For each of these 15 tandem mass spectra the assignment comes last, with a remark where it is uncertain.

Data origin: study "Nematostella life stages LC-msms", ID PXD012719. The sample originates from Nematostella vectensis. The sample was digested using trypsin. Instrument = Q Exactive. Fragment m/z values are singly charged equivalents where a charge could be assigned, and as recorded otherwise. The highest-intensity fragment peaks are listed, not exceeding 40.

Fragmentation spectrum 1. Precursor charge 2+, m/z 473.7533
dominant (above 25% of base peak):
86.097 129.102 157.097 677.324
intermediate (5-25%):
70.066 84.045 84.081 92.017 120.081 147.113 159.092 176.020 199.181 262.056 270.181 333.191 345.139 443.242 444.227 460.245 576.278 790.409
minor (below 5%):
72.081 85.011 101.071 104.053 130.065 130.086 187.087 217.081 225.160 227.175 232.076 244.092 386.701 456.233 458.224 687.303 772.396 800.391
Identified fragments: {"147.11": "y1", "333.19": "y2", "576.28": "y4", "677.32": "y5", "790.41": "y6", "157.10": "b1", "270.18": "b2", "800.39": "b6", "130.09": "y1-NH3", "443.24": "y3-H2O", "444.23": "y3-NH3", "772.40": "y6-H2O", "386.70": "y6-H2O^2", "129.10": "a1", "217.08": "TD internal", "244.09": "DQ internal", "345.14": "TDQ internal", "458.22": "LTDQ internal", "84.05": "immonium Q-NH3", "84.08": "immonium K-NH3", "86.10": "immonium L/I", "101.07": "immonium Q", "159.09": "immonium W"}
Call: [+43.0058]-LLTDQWK (prob. 90%)
Intensity explained: 72% | Cleavages seen: 5 of 6 | Observed mass: 945.492 Da

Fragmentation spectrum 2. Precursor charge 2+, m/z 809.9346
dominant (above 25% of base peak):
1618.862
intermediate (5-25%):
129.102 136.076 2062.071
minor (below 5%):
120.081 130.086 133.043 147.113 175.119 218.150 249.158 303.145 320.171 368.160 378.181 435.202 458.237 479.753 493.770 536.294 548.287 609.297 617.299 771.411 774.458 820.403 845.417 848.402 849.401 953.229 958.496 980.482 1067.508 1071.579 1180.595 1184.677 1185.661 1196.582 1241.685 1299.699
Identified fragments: {"147.11": "y1", "218.15": "y2", "378.18": "y3", "435.20": "y4", "548.29": "y5", "774.46": "y7", "1299.70": "y12", "320.17": "b2", "617.30": "b5", "845.42": "b7", "958.50": "b8", "479.75": "b8^2", "1071.58": "b9", "536.29": "b9^2", "1184.68": "b10", "1241.69": "b11", "129.10": "y1-H2O", "130.09": "y1-NH3", "303.15": "b2-NH3", "1618.86": "precursor", "133.04": "immonium C(cam)", "136.08": "immonium Y"}
Call: YRPAEVELLLGC[+57.0215]AK (prob. 99%)
Intensity explained: 81% | Cleavages seen: 9 of 13 | From protein: GDP-mannose 4,6-dehydratase (NEMVEDRAFT_v1g248392, A7T0R9) | Observed mass: 1617.855 Da

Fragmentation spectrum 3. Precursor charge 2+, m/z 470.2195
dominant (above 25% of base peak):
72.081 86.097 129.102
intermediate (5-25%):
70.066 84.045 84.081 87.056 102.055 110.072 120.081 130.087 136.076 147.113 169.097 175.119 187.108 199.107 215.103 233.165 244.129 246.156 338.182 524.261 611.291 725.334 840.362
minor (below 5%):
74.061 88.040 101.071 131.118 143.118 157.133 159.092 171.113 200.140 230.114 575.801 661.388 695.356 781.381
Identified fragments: {"175.12": "y1", "338.18": "y2", "524.26": "y3", "611.29": "y4", "725.33": "y5", "840.36": "y6", "215.10": "b2", "187.11": "a2", "72.08": "immonium V", "87.06": "immonium N", "88.04": "immonium D", "136.08": "immonium Y", "159.09": "immonium W"}
Call: VDNSWYR (prob. 99%)
Intensity explained: 40% | Cleavages seen: 6 of 6 | From protein: Staphylococcal nuclease domain-containing protein 1 (NEMVEDRAFT_v1g183195, A7RXU0) | Observed mass: 938.424 Da

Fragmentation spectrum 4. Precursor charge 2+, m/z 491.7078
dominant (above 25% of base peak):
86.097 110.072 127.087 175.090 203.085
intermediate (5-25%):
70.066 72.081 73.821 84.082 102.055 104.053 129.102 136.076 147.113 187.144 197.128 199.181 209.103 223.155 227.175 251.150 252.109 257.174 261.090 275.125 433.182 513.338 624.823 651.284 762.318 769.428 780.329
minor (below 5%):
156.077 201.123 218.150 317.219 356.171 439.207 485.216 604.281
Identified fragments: {"433.18": "y3", "651.28": "y5", "780.33": "y6", "203.09": "b2", "762.32": "y6-H2O", "175.09": "a2", "356.17": "FAH internal", "485.22": "EFAH internal", "102.06": "immonium E", "104.05": "immonium M", "110.07": "immonium H", "136.08": "immonium Y"}
Call: AMEFAHNY (prob. 50%); or something unlisted (prob. 50%)
Observed mass: 981.401 Da

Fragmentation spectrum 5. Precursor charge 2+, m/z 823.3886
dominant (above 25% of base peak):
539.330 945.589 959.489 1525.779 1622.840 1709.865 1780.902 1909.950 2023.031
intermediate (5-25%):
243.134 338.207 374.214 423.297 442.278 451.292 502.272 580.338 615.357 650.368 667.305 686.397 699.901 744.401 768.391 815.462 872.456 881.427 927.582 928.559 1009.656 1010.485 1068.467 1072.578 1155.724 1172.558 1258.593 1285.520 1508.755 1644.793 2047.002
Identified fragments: {"667.31": "y5", "881.43": "y7", "1010.49": "y8", "1258.59": "y10"}
Call: GTVETFETIFSEER selected as M+1 (prob. 55%); or something unlisted (prob. 45%)
Observed mass: 1644.763 Da (M+1 peak)

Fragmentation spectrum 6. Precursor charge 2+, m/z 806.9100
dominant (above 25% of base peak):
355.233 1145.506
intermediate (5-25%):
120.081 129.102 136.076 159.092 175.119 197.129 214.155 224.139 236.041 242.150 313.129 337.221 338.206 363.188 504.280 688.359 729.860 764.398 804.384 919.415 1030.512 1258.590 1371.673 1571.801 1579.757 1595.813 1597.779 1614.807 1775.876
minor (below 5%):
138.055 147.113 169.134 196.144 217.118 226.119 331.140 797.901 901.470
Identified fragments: {"175.12": "y1", "504.28": "y4", "804.38": "y7", "919.42": "y8", "1145.51": "y10", "1258.59": "y11", "1371.67": "y12", "242.15": "b2", "355.23": "b3", "224.14": "b2-H2O", "337.22": "b3-H2O", "338.21": "b3-NH3", "214.16": "a2", "797.90": "precursor-H2O^2"}
Call: QLILPEDGQDETVR (prob. 99%)
Intensity explained: 58% | Cleavages seen: 7 of 13 | From protein: LIM zinc-binding domain-containing protein (NEMVEDRAFT_v1g110149, A7S9J0) | Observed mass: 1611.805 Da

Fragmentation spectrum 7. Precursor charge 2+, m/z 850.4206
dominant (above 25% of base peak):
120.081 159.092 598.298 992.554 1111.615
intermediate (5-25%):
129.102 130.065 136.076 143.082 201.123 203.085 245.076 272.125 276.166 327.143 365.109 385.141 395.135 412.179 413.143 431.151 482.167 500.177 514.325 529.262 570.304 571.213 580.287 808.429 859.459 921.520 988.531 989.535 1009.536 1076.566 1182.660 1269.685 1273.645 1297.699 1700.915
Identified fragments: {"514.33": "y5", "1111.62": "y10", "1182.66": "y11", "1269.69": "y12", "245.08": "b2", "431.15": "b3", "413.14": "b3-H2O", "500.18": "b4-H2O", "571.21": "b5-H2O", "201.12": "LS internal", "598.30": "PYLSH internal", "136.08": "immonium Y", "159.09": "immonium W"}
Call: EDWSAPYLSHPLLAT (prob. 90%)
Intensity explained: 48% | Cleavages seen: 5 of 14 | From protein: PH domain-containing protein (NEMVEDRAFT_v1g224473, A7TAE6) | Observed mass: 1698.827 Da

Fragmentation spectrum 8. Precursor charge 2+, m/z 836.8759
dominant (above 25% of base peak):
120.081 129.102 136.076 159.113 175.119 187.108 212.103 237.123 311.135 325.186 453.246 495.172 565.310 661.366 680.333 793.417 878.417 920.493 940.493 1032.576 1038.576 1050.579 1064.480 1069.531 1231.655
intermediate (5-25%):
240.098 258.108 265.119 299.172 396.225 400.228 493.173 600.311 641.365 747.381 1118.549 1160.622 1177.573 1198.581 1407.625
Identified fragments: {"175.12": "y1", "400.23": "y3", "600.31": "y5", "747.38": "y6", "878.42": "y7", "1064.48": "y9", "1177.57": "y10", "1407.63": "y12", "265.12": "b2", "495.17": "b4", "237.12": "a2", "120.08": "immonium F", "136.08": "immonium Y"}
Call: TYDDIGEMFAEQPR selected as M+1 (prob. 90%)
Intensity explained: 37% | Cleavages seen: 8 of 13 | From protein: Sorting nexin (NEMVEDRAFT_v1g176880, A7REN9) | Observed mass: 1671.737 Da (M+1 peak)

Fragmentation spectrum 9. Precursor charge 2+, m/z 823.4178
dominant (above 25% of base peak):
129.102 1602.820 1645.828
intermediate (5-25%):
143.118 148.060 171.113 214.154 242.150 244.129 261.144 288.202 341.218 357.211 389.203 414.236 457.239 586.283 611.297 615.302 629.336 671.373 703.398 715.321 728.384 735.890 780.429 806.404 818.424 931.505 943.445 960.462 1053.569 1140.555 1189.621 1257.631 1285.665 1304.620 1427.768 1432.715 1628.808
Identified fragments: {"148.06": "y1", "261.14": "y2", "389.20": "y4", "703.40": "y7", "818.42": "y8", "931.51": "y9", "1304.62": "y12", "1432.72": "y13", "457.24": "b4", "586.28": "b5", "715.32": "b6", "1257.63": "b11", "1140.56": "b10-H2O", "1645.83": "precursor", "242.15": "AGL internal", "341.22": "VAGL internal", "357.21": "IKD internal"}
Call: [+43.0058]-GIKDEELDKSVAGLE (prob. 80%); or something unlisted (prob. 20%)
Observed mass: 1644.821 Da

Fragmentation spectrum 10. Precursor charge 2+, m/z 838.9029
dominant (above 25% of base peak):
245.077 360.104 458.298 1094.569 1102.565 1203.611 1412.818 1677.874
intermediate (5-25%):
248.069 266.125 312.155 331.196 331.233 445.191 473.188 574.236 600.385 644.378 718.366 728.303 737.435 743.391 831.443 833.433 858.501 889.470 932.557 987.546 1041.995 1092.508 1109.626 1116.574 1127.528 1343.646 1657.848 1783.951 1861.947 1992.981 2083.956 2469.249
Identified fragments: {"331.23": "y3", "858.50": "y8", "987.55": "y9", "1102.57": "y10", "1203.61": "y11", "245.08": "b2", "360.10": "b3", "473.19": "b4", "574.24": "b5", "445.19": "a4"}
Call: DEDITDEDIDAILAK selected as M+1 (prob. 99%)
Intensity explained: 37% | Cleavages seen: 7 of 14 | From protein: Uncharacterized protein (NEMVEDRAFT_v1g226879, A7S667) | Observed mass: 1675.791 Da (M+1 peak)

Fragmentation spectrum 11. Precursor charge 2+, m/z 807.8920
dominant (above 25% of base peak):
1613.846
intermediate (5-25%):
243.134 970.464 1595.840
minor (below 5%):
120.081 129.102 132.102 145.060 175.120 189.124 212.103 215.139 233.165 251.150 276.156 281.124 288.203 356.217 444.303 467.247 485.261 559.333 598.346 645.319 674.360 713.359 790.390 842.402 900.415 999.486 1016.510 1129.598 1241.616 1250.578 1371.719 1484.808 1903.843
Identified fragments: {"132.10": "y1", "189.12": "y2", "276.16": "y3", "645.32": "y7", "713.36": "b6", "842.40": "b7", "970.46": "b8", "1250.58": "b11-H2O", "233.17": "a2", "120.08": "immonium F"}
Call: IFDSLHEQPNSASGL (prob. 90%)
Intensity explained: 11% | Cleavages seen: 6 of 14 | From protein: Acetylserotonin O-methyltransferase (NEMVEDRAFT_v1g179511, A7RLU9) | Observed mass: 1613.769 Da

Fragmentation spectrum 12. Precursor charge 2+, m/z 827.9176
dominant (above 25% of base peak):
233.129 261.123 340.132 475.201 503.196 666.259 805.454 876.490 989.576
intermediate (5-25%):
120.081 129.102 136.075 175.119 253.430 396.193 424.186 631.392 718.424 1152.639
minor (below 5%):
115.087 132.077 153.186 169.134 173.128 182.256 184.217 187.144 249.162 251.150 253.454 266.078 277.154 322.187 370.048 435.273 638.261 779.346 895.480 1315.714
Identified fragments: {"175.12": "y1", "322.19": "y2", "435.27": "y3", "631.39": "y5", "718.42": "y6", "805.45": "y7", "876.49": "y8", "989.58": "y9", "1152.64": "y10", "1315.71": "y11", "340.13": "b3", "503.20": "b4", "666.26": "b5", "779.35": "b6", "475.20": "a4", "638.26": "a5", "233.13": "PY-CO internal", "261.12": "PY internal", "277.15": "YL internal", "424.19": "PYY internal", "120.08": "immonium F", "136.08": "immonium Y"}
Call: C[+39.9949]VPYYLASSPVLFR (prob. 70%); or something unlisted (prob. 30%)
Observed mass: 1653.821 Da

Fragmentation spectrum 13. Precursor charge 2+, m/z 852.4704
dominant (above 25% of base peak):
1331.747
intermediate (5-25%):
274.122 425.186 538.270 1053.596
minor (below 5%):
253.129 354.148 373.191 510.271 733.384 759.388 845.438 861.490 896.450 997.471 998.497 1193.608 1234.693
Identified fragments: {"1053.60": "y10", "354.15": "b3", "425.19": "b4", "538.27": "b5", "861.49": "b8"}
Call: C[+39.9949]LPAIIPLADVSPNLK (prob. 40%); or something unlisted (prob. 60%)
Observed mass: 1702.926 Da

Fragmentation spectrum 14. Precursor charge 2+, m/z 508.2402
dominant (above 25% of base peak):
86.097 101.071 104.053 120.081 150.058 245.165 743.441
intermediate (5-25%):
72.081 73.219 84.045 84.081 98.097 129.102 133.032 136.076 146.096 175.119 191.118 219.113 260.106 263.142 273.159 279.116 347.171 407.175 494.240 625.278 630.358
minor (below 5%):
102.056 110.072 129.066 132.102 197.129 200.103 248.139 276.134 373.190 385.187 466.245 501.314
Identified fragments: {"150.06": "y1", "263.14": "y2", "219.11": "b2", "347.17": "b3", "494.24": "b4", "625.28": "b5", "373.19": "y3-H2O", "191.12": "a2", "466.25": "a4", "200.10": "AQ internal", "248.14": "QF-CO internal", "260.11": "MQ internal", "276.13": "QF internal", "279.12": "FM internal", "407.18": "QFM internal", "84.05": "immonium Q-NH3", "86.10": "immonium L/I", "101.07": "immonium Q", "104.05": "immonium M", "120.08": "immonium F"}
Call: FAQFMQLM (prob. 99%)
Intensity explained: 64% | Cleavages seen: 6 of 7 | From protein: EF-hand domain-containing protein (NEMVEDRAFT_v1g247005, A7SRU9) | Observed mass: 1014.466 Da

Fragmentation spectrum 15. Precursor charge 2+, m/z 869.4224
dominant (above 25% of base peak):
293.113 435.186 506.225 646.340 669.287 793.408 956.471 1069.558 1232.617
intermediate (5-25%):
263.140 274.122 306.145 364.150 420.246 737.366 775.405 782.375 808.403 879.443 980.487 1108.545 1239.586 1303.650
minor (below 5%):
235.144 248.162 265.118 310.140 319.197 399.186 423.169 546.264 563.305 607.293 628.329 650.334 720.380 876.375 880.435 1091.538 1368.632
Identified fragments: {"248.16": "y2", "319.20": "y3", "420.25": "y4", "646.34": "y6", "793.41": "y7", "956.47": "y8", "1069.56": "y9", "1232.62": "y10", "1303.65": "y11", "306.15": "b2", "435.19": "b3", "506.23": "b4", "669.29": "b5", "782.38": "b6", "628.33": "y6-H2O", "775.41": "y7-H2O", "265.12": "YE-CO internal", "293.11": "YE internal", "364.15": "YEA internal", "399.19": "PETA internal"}
Call: [+43.0058]-VYEAYLYFPETATK (prob. 90%)
Intensity explained: 84% | Cleavages seen: 10 of 13 | From protein: Perilipin (NEMVEDRAFT_v1g237612, A7SZB9) | Observed mass: 1736.830 Da